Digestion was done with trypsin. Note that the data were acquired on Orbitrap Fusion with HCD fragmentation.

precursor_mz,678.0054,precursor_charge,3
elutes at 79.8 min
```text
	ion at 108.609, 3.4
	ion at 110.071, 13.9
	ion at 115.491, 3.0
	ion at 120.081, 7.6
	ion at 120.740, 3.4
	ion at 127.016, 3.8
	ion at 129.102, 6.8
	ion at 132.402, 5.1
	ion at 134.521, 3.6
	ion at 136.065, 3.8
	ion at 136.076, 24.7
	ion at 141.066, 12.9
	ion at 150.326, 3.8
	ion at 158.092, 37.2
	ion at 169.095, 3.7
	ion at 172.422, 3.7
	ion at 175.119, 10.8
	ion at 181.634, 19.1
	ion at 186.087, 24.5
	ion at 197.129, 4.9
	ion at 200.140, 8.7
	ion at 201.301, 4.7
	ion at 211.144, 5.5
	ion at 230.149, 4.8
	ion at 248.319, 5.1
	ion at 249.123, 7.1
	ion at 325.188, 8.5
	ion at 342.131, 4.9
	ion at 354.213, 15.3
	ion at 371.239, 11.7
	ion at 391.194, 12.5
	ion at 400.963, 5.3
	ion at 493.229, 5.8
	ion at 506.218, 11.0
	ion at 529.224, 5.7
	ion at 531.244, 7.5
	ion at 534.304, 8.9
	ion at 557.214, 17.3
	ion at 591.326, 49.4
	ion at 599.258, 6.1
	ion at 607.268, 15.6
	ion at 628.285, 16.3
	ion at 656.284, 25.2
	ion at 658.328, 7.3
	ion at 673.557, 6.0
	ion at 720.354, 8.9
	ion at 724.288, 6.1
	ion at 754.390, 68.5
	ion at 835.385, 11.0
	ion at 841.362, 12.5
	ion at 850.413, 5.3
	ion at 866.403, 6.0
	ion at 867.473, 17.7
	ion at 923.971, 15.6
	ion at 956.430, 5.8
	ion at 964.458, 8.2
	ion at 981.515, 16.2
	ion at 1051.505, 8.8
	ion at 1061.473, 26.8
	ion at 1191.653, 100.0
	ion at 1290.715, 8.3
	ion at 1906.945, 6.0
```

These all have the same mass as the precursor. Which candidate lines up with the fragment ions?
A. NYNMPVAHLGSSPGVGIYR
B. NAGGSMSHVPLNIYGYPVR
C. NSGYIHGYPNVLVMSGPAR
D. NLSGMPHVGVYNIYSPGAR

Option B: NAGGSMSHVPLNIYGYPVR. The matched b and y ions number 1 for A, 13 for B, 2 for C and 1 for D.

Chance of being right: 99%
Labelled peaks:
mz,ion
175.12,y1
371.24,y3
534.30,y4
591.33,y5
754.39,y6
867.47,y7
981.52,y8
1191.65,y10
1290.72,y11
923.97,y17^2
186.09,b2
841.36,b9
1051.51,b11
354.21,y3-NH3
724.29,b8-H2O
158.09,a2
197.13,int. VP
211.14,int. PL
325.19,int. PLN
110.07,immonium H
136.08,immonium Y